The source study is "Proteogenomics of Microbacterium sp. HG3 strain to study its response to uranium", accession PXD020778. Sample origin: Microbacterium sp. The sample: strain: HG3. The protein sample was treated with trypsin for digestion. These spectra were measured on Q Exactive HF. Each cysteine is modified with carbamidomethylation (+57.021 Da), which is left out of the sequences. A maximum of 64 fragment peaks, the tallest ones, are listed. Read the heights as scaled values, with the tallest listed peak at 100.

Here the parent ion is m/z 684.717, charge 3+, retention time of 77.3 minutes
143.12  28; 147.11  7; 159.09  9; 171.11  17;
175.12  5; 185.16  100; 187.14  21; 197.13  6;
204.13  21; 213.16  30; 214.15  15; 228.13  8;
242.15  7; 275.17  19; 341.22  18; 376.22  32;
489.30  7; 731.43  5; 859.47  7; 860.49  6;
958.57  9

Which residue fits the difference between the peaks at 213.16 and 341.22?
The spacing of 128.06 matches glutamine (Q), whose residue mass is 128.06.

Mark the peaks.
147.11: y1 +K; 204.13: y2 +G; 275.17: y3 +A; 376.22: y4 +T; 489.30: y5 +I; 731.43: y7 +EL; 213.16: b2 +LV; 341.22: b3 +Q; 185.16: a2; 214.15: internal QI-CO; 228.13: internal VQ; 242.15: internal QI

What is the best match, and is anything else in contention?
LVQITTDHSVVQELITAGK [confident]

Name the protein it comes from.
Serine/threonine protein phosphatase (MLI01_13900, A0A4Y4B3U9, Microbacterium maritypicum), residues 156 to 174; the same sequence is also encoded elsewhere (other genes: 2).